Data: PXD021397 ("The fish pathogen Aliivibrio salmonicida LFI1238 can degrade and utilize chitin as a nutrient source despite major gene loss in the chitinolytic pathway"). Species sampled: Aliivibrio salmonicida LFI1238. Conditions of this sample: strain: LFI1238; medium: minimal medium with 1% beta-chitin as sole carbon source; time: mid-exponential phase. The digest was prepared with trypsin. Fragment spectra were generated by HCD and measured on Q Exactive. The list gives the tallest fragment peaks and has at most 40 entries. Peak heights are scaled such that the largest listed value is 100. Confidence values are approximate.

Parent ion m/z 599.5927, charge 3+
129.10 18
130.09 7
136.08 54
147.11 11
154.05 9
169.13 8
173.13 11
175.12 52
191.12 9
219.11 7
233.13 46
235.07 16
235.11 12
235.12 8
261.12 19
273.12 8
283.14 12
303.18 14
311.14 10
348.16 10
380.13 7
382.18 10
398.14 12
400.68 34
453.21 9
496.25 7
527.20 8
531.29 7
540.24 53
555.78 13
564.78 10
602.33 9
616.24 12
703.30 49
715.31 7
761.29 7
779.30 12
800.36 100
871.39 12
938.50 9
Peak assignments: immonium Y at 136.08 | y1 at 175.12 | int(FA-CO) at 191.12 | int(FA) at 219.11 | int(PY-CO) at 233.13 | b2 at 235.07 | int(AY) at 235.11 | int(PY) at 261.12 | y2-NH3 at 273.12 | int(YF-CO) at 283.14 | int(YF) at 311.14 | int(PYS) at 348.16 | b3-H2O at 380.13 | int(YFA) at 382.18 | b3 at 398.14 | y6²⁺ at 400.68 | y3 at 453.21 | b4-H2O at 527.20 | y4 at 540.24 | b5 at 616.24 | y5 at 703.30 | b6-CH4SO at 715.31 | b6-H2O at 761.29 | b6 at 779.30 | y6 at 800.36 | y7 at 871.39
Suggested sequence: SM[Oxidation]YFAYFAPYSYDR [0.99]
Chemical formula: C86H109N17O24S
Mass error: +0.6 ppm
Intensity explained: 81%
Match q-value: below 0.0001
Protein match: Zinc carboxypeptidase (VSAL_II0079, B6EQ65)
Protein positions: 103-116
Taxon: Aliivibrio salmonicida
Measured neutral mass: 1795.756 Da